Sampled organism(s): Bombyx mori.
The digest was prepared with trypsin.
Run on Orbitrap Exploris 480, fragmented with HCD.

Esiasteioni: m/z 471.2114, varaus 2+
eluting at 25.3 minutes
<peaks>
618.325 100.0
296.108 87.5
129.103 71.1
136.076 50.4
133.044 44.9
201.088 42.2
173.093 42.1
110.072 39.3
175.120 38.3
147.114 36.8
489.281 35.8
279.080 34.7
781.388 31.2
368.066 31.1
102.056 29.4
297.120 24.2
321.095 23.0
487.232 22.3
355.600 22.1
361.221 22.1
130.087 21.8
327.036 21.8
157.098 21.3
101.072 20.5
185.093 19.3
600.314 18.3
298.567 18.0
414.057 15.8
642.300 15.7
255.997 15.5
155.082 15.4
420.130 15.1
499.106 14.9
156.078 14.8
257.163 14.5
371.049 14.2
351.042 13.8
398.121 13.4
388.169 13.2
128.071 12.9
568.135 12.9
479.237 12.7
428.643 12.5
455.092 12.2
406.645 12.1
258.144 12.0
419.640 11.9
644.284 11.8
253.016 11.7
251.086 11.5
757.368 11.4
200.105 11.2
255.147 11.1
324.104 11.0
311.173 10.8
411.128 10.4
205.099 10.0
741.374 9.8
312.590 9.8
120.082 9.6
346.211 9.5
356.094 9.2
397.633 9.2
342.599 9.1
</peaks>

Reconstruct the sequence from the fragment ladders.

The neutral mass calculated from the precursor m/z 471.2114 and charge 2+ is 940.408 Da.

y series, read from the C-terminus, beginning at water plus a proton (19.018):
y1 175.120: +156.102 = R
y3 361.221: +186.101 = a gap, perhaps S + V
y4 489.281: +128.060 = Q
y5 618.325: +129.044 = E
y6 781.388: +163.063 = Y
Step from the final y ion to the whole peptide (MH+): 160.03 = C(+57.02)

What the steps support is C[Carbamidomethyl]YEQ[gap 186.101]R; they leave the rest open.

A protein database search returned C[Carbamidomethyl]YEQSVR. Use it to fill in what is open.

186.101: SV, 186.100 by calculation
The peptide's calculated mass is 940.407 Da.

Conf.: 0.99
Annotated peaks:
101.072	imm Q
102.056	imm E
133.044	a1
136.076	imm Y
175.120	y1
257.163	y2-NH3
296.108	a2
324.104	b2
361.221	y3
489.281	y4
600.314	y5-H2O
618.325	y5
781.388	y6